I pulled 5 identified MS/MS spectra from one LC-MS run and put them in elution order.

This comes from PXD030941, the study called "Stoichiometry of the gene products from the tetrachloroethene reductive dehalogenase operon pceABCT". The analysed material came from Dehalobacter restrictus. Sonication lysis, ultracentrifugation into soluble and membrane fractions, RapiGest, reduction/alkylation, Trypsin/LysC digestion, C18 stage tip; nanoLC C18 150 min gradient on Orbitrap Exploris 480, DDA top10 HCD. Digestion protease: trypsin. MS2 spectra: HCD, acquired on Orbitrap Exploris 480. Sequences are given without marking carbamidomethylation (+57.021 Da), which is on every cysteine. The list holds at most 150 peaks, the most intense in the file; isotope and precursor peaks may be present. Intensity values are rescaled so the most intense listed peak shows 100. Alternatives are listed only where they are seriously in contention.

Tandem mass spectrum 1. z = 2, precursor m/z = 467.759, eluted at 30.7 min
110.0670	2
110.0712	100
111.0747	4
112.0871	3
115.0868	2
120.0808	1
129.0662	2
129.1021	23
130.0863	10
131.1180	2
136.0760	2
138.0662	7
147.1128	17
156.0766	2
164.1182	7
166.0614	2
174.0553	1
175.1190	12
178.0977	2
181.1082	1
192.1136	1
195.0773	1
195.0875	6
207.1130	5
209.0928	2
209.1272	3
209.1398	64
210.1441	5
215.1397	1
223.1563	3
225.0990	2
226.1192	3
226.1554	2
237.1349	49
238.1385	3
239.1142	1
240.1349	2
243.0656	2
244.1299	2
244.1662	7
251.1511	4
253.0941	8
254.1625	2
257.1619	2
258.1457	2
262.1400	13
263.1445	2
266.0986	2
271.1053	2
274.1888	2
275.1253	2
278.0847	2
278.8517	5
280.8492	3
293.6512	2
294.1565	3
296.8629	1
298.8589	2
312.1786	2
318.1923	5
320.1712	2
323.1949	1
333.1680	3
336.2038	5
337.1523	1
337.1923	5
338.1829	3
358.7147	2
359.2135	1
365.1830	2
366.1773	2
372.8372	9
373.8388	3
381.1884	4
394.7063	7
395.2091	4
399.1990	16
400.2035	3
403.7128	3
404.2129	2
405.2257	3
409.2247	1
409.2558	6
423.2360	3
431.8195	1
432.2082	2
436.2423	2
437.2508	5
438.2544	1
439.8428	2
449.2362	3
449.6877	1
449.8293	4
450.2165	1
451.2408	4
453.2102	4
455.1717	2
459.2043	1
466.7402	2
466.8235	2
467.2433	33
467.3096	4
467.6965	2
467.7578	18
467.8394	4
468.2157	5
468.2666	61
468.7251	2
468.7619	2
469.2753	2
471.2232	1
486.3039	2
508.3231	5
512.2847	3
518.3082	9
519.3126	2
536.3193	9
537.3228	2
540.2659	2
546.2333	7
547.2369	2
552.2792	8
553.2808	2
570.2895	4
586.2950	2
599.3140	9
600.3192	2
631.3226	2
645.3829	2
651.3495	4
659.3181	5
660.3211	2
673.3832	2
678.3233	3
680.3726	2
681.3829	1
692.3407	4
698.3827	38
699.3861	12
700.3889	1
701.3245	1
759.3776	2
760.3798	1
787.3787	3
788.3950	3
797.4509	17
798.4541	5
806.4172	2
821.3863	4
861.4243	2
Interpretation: HVVSLHDK
P(correct): 99%
Monoisotopic mass: 933.5032 Da
Intensity explained: 59%
Interpreted peaks: 110.07 = imm. H; 111.07 = imm. H M+1; 129.10 = y1-H2O; 130.09 = y1-NH3; 147.11 = y1; 209.14 = a2; 210.14 = a2 M+1; 223.16 = int(LH-CO); 225.10 = int(HD-CO); 237.13 = b2; 238.14 = b2 M+1; 244.13 = y2-H2O; 251.15 = int(LH); 253.09 = int(HD); 262.14 = y2; 263.14 = y2 M+1; 318.19 = b3-H2O; 320.17 = int(SLH-H2O); 336.20 = b3; 337.19 = b6^2; 338.18 = int(SLH); 366.18 = int(LHD); 381.19 = y3-H2O; 394.71 = b7^2; 395.21 = b7^2 M+1; 399.20 = y3; 400.20 = y3 M+1; 405.23 = b4-H2O; 423.24 = b4; 437.25 = int(VSLH); 438.25 = int(VSLH) M+1; 453.21 = int(SLHD); 467.76 = precursor^2; 508.32 = a5; 512.28 = y4; 518.31 = b5-H2O; 519.31 = b5-H2O M+1; 536.32 = b5; 537.32 = b5 M+1; 599.31 = y5; 600.32 = y5 M+1; 645.38 = a6; 673.38 = b6; 680.37 = y6-H2O; 698.38 = y6; 699.39 = y6 M+1; 700.39 = y6 M+2; 797.45 = y7; 798.45 = y7 M+1

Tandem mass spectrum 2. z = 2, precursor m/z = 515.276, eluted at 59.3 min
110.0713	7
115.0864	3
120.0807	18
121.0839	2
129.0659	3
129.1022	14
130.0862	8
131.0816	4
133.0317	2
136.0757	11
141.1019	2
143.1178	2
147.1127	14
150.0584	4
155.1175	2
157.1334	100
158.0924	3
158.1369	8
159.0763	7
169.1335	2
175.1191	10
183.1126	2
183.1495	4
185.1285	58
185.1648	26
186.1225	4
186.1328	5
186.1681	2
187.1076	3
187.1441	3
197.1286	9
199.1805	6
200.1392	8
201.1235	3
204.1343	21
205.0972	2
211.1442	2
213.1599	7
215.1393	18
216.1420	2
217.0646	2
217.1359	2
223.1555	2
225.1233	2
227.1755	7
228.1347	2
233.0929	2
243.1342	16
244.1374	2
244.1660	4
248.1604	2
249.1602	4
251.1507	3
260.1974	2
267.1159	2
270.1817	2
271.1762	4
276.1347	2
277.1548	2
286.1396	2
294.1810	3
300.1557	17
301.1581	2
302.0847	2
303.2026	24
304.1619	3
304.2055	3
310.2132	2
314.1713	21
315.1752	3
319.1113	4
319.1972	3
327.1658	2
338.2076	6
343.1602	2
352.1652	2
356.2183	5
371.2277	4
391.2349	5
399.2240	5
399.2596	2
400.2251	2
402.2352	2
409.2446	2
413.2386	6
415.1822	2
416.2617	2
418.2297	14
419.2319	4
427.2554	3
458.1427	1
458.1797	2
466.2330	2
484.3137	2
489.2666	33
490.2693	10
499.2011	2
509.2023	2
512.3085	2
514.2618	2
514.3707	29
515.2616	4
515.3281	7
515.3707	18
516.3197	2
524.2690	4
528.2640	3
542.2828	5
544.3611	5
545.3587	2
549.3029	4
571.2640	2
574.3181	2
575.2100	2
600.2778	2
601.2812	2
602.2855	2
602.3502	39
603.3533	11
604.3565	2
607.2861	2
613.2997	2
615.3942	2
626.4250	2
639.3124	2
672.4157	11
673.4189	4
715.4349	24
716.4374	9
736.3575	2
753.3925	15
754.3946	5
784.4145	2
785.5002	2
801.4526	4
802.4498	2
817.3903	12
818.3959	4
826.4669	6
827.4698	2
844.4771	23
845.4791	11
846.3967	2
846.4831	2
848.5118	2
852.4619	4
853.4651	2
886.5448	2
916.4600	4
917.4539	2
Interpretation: IVGFFM[Oxidation]ATK
P(correct): 90%
Monoisotopic mass: 1028.5365 Da
Intensity explained: 15%
Interpreted peaks: 120.08 = imm. F; 121.08 = imm. F M+1; 129.10 = y1-H2O; 130.09 = y1-NH3; 147.11 = y1; 185.16 = a2; 186.17 = a2 M+1; 213.16 = b2; 248.16 = y2; 270.18 = b3; 319.20 = y3; 402.24 = y4-CH4SO; 466.23 = y4; 549.30 = y5-CH4SO; 613.30 = y5; 753.39 = y7-CH4SO; 754.39 = y7-CH4SO M+1; 817.39 = y7; 818.40 = y7 M+1; 852.46 = y8-CH4SO; 853.47 = y8-CH4SO M+1; 916.46 = y8
Likely also present: ALEIIADVGK/2 at m/z 514.80, with 185.13 = b2; 204.13 = y2; 303.20 = y3; 314.17 = b3; 418.23 = y4; 427.26 = b4; 489.27 = y5; 602.35 = y6; 715.43 = y7; 844.48 = y8

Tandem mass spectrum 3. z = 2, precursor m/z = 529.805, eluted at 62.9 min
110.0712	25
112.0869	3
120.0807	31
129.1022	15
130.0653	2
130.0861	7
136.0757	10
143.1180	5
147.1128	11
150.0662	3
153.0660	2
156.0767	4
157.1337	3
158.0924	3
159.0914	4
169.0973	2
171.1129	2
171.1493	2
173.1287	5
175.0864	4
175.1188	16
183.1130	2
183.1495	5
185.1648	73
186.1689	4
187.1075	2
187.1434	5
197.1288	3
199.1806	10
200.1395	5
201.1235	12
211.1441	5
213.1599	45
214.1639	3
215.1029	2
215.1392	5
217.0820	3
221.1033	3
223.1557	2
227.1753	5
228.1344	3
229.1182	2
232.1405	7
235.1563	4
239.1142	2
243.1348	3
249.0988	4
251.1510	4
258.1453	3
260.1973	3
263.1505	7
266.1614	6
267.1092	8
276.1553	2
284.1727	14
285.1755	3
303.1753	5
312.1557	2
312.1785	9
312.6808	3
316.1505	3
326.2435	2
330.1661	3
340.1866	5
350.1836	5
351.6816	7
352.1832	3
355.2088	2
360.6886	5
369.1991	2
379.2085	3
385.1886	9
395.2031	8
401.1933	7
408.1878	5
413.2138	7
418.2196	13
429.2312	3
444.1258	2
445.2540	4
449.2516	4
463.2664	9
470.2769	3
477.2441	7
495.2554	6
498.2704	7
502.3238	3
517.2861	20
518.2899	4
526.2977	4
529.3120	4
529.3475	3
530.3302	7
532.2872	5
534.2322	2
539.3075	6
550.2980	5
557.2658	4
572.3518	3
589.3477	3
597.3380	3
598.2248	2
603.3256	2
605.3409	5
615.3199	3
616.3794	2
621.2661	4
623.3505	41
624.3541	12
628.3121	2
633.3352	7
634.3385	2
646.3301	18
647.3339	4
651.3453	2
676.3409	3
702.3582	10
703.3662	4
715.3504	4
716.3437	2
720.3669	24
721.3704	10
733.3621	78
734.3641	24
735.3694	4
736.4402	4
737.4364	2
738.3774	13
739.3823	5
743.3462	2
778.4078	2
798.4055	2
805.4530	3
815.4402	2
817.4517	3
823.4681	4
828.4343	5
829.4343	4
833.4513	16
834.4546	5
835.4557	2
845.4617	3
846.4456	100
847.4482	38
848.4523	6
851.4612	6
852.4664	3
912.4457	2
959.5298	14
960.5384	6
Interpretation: VLLSEVWGR
P(correct): 99%
Monoisotopic mass: 1057.5920 Da
Intensity explained: 47%
Interpreted peaks: 112.09 = imm. R-NH3; 158.09 = y1-NH3; 159.09 = imm. W; 173.13 = int(LS-CO); 175.12 = y1; 183.11 = int(LS-H2O); 185.16 = a2; 186.17 = a2 M+1; 199.18 = int(LL-CO); 201.12 = int(LS); 213.16 = b2; 214.16 = b2 M+1; 217.08 = int(SE); 227.18 = int(LL); 229.12 = int(EV); 232.14 = y2; 312.16 = int(LSE-H2O); 316.15 = int(SEV); 326.24 = b3; 330.17 = int(LSE); 401.19 = y3-NH3; 418.22 = y3; 429.23 = int(LSEV); 517.29 = y4; 518.29 = y4 M+1; 646.33 = y5; 647.33 = y5 M+1; 715.35 = y6-H2O; 733.36 = y6; 734.36 = y6 M+1; 735.37 = y6 M+2; 828.43 = y7-H2O; 829.43 = y7-H2O M+1; 846.45 = y7; 847.45 = y7 M+1; 848.45 = y7 M+2; 959.53 = y8; 960.54 = y8 M+1

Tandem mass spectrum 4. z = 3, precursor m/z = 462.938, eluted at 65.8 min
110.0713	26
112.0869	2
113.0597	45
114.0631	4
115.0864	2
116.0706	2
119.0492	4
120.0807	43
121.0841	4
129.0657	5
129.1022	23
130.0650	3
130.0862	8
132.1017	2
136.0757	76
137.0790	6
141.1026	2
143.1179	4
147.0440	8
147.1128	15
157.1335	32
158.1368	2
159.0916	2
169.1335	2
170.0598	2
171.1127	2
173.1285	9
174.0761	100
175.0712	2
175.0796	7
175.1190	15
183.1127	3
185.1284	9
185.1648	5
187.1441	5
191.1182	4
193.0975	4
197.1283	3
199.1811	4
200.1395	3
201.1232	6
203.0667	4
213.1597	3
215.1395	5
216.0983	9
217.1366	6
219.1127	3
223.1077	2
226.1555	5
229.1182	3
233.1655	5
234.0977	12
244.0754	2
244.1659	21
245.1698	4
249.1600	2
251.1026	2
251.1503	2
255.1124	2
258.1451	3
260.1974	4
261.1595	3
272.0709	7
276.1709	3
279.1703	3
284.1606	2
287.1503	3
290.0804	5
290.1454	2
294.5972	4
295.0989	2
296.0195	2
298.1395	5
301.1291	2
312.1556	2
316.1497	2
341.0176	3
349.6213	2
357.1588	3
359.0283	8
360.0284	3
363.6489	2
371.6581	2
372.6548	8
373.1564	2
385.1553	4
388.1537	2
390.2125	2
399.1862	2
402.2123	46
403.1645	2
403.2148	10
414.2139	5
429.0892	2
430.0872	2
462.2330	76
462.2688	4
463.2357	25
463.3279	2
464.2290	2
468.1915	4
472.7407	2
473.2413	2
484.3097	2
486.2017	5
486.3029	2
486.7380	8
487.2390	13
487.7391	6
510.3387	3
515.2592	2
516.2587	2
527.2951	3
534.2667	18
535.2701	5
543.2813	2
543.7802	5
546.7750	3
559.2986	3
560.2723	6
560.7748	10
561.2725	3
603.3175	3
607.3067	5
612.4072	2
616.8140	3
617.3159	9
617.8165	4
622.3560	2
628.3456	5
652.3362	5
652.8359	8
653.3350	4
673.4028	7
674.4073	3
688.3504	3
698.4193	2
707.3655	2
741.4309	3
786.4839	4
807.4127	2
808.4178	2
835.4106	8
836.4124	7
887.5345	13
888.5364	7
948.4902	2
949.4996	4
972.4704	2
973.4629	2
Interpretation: ALDSITLYHLLK
P(correct): 99%
Monoisotopic mass: 1385.7919 Da
Intensity explained: 23%
Interpreted peaks: 110.07 = imm. H; 129.10 = y1-H2O; 130.09 = y1-NH3; 136.08 = imm. Y; 137.08 = imm. Y M+1; 147.11 = y1; 157.13 = a2; 158.14 = a2 M+1; 185.13 = b2; 187.14 = y3^2; 260.20 = y2; 298.14 = int(LDS-H2O); 316.15 = int(LDS); 414.21 = int(LYH); 510.34 = y4; 515.26 = int(TLYH); 527.30 = int(LYHL); 673.40 = y5; 674.41 = y5 M+1; 786.48 = y6; 887.53 = y7; 888.54 = y7 M+1

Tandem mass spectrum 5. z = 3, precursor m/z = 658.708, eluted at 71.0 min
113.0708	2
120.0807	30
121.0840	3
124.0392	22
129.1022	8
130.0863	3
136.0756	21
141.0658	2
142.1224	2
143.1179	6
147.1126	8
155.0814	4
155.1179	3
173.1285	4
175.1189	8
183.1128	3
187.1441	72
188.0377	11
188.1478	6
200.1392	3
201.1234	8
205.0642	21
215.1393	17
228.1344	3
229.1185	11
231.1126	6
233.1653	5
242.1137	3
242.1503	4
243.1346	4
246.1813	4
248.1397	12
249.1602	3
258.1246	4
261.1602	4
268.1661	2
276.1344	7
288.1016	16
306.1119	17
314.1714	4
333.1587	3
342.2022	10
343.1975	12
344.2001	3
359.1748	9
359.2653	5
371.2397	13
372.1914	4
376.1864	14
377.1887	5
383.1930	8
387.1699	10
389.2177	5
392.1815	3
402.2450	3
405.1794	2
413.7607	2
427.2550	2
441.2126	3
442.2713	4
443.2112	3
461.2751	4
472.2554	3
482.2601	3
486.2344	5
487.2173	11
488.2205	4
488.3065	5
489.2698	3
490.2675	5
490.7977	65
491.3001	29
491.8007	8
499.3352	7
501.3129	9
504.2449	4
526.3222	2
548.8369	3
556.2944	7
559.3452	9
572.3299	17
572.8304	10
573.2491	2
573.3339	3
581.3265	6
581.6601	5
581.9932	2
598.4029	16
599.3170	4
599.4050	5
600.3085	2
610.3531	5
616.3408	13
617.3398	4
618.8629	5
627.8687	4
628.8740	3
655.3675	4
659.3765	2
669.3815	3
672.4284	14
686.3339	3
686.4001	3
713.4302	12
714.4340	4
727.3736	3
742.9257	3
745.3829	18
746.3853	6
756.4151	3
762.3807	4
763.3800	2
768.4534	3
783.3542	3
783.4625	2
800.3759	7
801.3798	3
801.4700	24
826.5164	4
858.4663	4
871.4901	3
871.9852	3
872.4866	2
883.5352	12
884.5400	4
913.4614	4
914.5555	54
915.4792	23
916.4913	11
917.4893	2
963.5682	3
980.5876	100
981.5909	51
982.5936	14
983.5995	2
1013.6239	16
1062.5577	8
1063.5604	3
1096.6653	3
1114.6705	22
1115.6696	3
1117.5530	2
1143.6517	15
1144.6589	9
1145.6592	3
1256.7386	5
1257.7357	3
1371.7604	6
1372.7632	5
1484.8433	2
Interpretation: TIQFLDLYPGLDVKPVR
P(correct): 99%
Monoisotopic mass: 1973.0986 Da
Intensity explained: 56%
Interpreted peaks: 120.08 = imm. F; 121.08 = imm. F M+1; 136.08 = imm. Y; 155.08 = int(PG); 175.12 = y1; 187.14 = a2; 188.15 = a2 M+1; 201.12 = int(LD-CO); 215.14 = b2; 229.12 = int(LD); 233.17 = int(FL-CO); 242.15 = int(IQ); 248.14 = int(QF-CO); 261.16 = int(FL); 268.17 = int(PGL); 276.13 = int(QF); 342.20 = int(LDL); 343.20 = b3; 344.20 = b3 M+1; 371.24 = y3; 376.19 = int(FLD); 377.19 = int(FLD) M+1; 383.19 = int(PGLD); 389.22 = int(IQF); 392.18 = int(DLY); 413.76 = y7^2; 442.27 = y8^2; 472.26 = b4-H2O; 482.26 = int(PGLDV); 489.27 = int(FLDL); 490.27 = b4; 490.80 = y9^2; 491.30 = y9^2 M+1; 491.80 = y9^2 M+2; 499.34 = y4; 504.24 = int(QFLD); 572.33 = y10^2; 572.83 = y10^2 M+1; 573.33 = y10^2 M+2; 598.40 = y5; 599.41 = y5 M+1; 610.35 = int(PGLDVK); 713.43 = y6; 714.43 = y6 M+1; 742.93 = y13^2; 826.52 = y7; 871.49 = y15-H2O^2; 871.99 = y15-H2O^2 M+1; 872.49 = y15-H2O^2 M+2; 883.54 = y8; 884.54 = y8 M+1; 963.57 = y9-NH3; 980.59 = y9; 981.59 = y9 M+1; 982.59 = y9 M+2; 983.60 = y9 M+3; 1143.65 = y10; 1144.66 = y10 M+1; 1145.66 = y10 M+2; 1256.74 = y11; 1257.74 = y11 M+1; 1371.76 = y12; 1372.76 = y12 M+1; 1484.84 = y13
Likely also present: DKEEALNLFGLEDVNLR/3 at m/z 659.01, with 402.25 = y3; 501.31 = y4; 573.25 = b5; 616.34 = y5; 686.33 = b6; 745.38 = y6; 800.38 = b7; 858.47 = y7; 913.46 = b8; 1062.56 = y9; 1117.55 = b10